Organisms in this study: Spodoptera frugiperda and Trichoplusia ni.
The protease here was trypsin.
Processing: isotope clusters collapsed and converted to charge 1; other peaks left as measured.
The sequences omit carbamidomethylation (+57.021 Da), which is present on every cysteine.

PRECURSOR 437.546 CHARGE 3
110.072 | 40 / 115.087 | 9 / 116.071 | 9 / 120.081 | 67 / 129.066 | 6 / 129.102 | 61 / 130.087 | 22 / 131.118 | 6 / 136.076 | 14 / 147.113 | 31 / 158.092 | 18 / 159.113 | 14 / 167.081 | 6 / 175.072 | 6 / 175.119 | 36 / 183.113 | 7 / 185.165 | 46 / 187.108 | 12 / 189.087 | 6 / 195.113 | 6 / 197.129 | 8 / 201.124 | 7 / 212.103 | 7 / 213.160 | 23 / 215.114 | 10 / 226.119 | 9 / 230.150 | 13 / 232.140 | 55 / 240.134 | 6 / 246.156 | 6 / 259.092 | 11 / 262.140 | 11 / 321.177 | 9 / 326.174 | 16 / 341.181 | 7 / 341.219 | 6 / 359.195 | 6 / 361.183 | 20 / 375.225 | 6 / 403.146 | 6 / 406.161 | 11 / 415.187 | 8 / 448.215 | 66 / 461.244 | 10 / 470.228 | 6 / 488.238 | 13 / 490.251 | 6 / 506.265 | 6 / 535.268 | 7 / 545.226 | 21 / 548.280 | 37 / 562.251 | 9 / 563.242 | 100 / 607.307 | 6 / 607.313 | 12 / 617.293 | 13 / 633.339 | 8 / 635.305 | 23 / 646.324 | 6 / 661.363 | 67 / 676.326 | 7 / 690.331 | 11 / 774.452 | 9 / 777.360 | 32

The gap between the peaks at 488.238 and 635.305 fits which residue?
It works out to 147.067, which fits phenylalanine (F) (residue mass 147.068).

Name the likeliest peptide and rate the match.
- TKEEFIDSEGR	99%

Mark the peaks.
175.119 = y(1) | 232.140 = y(2) | 361.183 = y(3) | 448.215 = y(4) | 563.242 = y(5) | 676.326 = y(6) | 230.150 = b(2) | 359.195 = b(3) | 488.238 = b(4) | 635.305 = b(5) | 158.092 = y(1)-17 | 215.114 = y(2)-17 | 341.181 = b(3)-18 | 470.228 = b(4)-18 | 617.293 = b(5)-18 | 607.307 = a(5) | 259.092 = EE internal | 406.161 = EEF internal | 120.081 = imm(F)

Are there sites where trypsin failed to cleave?
1, after K2.

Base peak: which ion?
That's y(5) at m/z 563.242, in other words the last 5 residues (DSEGR), charge 1+.

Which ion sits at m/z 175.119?
That's y(1) at m/z 175.119, in other words the last residue (R), charge 1+.

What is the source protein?
long-chain-fatty-acid--CoA ligase (LOC118273647, A0A9R0EMY8, Spodoptera frugiperda), residues 549 to 559; the same sequence is also encoded elsewhere (other genes: 1).